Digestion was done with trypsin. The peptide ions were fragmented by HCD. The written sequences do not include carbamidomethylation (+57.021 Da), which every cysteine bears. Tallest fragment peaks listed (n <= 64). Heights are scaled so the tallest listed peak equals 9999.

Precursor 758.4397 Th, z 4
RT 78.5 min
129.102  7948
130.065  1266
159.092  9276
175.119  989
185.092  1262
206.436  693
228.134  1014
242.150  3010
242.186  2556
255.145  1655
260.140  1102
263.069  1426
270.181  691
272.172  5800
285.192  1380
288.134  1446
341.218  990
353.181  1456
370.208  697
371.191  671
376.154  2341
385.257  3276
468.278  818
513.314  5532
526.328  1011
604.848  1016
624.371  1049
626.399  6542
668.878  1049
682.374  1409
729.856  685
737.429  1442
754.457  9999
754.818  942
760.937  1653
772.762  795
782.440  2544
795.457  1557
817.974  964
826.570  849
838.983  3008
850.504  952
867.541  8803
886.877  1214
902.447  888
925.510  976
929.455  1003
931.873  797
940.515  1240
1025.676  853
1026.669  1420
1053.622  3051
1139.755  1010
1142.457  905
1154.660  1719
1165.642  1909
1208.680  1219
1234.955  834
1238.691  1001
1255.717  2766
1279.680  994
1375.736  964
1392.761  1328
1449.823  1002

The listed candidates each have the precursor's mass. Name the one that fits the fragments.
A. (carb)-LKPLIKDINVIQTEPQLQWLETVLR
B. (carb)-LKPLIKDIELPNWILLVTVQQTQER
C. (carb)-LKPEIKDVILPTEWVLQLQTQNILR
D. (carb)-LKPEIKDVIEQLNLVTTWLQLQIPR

(carb)-LKPEIKDVIEQLNLVTTWLQLQIPR, option D.

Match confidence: 0.99
Fragment assignments: 129.102 a1, 159.092 W immonium, 175.119 y1, 228.134 LN internal, 242.150 QL internal, 242.186 IK internal, 255.145 y2-NH3, 260.140 TW-CO internal, 272.172 y2, 285.192 b2, 288.134 TW internal, 341.218 LNL internal, 353.181 IEQ-H2O internal, 370.208 QLQ internal, 371.191 IEQ internal, 385.257 y3, 513.314 y4, 604.848 b10^2, 624.371 b5, 626.399 y5, 668.878 b11^2, 682.374 PEIKDV internal, 737.429 y6-NH3, 754.457 y6, 782.440 b13^2, 838.983 b14^2, 867.541 y7, 1053.622 y8, 1154.660 y9, 1208.680 b10, 1238.691 y10-NH3, 1255.717 y10, 1449.823 b12